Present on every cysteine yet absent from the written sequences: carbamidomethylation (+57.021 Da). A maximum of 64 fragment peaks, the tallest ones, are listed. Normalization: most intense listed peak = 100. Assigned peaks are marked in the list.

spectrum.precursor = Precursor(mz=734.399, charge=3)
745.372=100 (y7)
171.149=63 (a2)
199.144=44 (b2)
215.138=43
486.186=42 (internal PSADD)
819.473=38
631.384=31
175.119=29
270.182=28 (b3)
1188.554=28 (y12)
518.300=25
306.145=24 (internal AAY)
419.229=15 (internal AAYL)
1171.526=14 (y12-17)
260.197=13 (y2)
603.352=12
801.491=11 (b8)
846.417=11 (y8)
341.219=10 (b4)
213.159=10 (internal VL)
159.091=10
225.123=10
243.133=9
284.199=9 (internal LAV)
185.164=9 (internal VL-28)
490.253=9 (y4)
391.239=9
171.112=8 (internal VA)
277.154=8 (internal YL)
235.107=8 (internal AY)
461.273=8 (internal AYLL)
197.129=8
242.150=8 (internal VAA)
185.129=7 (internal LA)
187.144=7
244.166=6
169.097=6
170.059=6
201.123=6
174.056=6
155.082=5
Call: VVAAYLLAVLGGNNTPSADDIK
Posterior probability: 0.90
Formula: C98H161N25O32 | Calculated mass: 2200.1739 Da | Bonds covered: 9 of 21 | Protein's organism: Glycine max | Precursor neutral mass: 2200.175 Da | Residues whose order the peaks leave open: Y5-A8, V9-L10, G11-N14, P16-A18, I21-K22

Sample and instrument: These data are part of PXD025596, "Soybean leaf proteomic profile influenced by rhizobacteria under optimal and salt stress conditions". Sample from Glycine max. Sample details: material: leaf; setting: growth chamber, vermiculite; time: 28 days after planting. For digestion, trypsin was used. The data come from Q Exactive HF.